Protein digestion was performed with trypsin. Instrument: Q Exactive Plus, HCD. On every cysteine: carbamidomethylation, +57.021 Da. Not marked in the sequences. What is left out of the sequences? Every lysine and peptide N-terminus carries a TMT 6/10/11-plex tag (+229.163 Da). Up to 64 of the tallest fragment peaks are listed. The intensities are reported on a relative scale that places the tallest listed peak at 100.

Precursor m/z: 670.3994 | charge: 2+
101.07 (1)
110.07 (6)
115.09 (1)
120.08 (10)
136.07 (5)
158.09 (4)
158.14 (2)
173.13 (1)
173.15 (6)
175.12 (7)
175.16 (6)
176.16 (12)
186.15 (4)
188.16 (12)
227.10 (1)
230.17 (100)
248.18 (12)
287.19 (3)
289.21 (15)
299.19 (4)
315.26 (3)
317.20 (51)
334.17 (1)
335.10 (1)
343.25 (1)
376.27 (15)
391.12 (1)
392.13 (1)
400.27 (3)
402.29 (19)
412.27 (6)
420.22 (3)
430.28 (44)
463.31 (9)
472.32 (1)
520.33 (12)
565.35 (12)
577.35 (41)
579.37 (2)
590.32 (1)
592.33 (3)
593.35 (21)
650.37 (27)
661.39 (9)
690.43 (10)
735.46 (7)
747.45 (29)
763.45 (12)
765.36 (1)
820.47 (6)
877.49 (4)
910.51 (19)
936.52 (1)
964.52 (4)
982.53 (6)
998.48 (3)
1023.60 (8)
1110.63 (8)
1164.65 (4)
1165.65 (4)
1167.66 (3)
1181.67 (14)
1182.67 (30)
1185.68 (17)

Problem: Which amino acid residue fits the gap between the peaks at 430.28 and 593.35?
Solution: Observed difference: 163.07. Matching residue: tyrosine (Y). Residue mass: 163.06.

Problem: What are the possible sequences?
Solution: SLYGLGGSK (99%)

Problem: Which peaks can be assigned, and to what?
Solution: [(376.27, "y1"), (463.31, "y2"), (520.33, "y3"), (577.35, "y4"), (690.43, "y5"), (747.45, "y6"), (910.51, "y7"), (1023.60, "y8"), (317.20, "b1"), (430.28, "b2"), (593.35, "b3"), (650.37, "b4"), (763.45, "b5"), (820.47, "b6"), (877.49, "b7"), (964.52, "b8"), (412.27, "b2-H2O"), (289.21, "a1"), (402.29, "a2"), (565.35, "a3"), (735.46, "a5"), (936.52, "a8"), (661.39, "prec-H2O++"), (334.17, "int. LYG"), (136.07, "Y immonium"), (230.17, "tag ion")]